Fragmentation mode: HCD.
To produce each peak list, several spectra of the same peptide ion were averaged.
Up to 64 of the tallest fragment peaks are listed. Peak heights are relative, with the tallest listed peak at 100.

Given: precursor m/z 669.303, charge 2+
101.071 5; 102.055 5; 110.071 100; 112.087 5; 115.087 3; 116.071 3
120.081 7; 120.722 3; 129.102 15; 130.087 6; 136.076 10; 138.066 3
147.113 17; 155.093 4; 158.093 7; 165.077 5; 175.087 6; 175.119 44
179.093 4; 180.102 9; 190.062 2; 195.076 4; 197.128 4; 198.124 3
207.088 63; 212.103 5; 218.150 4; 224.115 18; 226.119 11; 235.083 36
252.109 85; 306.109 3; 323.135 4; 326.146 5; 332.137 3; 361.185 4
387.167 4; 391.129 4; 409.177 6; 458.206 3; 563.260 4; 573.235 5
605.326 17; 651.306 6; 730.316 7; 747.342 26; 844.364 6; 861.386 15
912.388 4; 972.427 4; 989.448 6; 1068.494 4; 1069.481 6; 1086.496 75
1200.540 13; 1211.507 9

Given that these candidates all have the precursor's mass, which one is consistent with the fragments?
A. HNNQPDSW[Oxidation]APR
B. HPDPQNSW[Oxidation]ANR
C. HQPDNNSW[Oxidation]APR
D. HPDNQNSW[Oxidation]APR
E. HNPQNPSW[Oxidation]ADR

HNPQNPSW[Oxidation]ADR, candidate E.

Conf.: very strong, 99%
Matched peaks: {"110.07": "imm. H", "252.11": "b(2)", "1086.50": "y(9)", "175.12": "y(1)", "235.08": "b(2)-NH3", "747.34": "y(6)", "224.12": "a(2)", "861.39": "y(7)", "1200.54": "y(10)", "226.12": "PQ internal", "730.32": "y(6)-NH3", "158.09": "y(1)-NH3", "989.45": "y(8)", "844.36": "y(7)-NH3", "101.07": "imm. Q", "212.10": "NP internal", "573.24": "PSW[Oxidation]AD internal", "112.09": "imm. R-NH3", "361.19": "y(3)", "972.43": "y(8)-NH3", "563.26": "y(4)", "387.17": "PSW[Oxidation] internal", "1068.49": "y(9)-H2O", "332.14": "b(3)-NH3", "198.12": "PQ-CO internal", "458.21": "PSW[Oxidation]A internal"}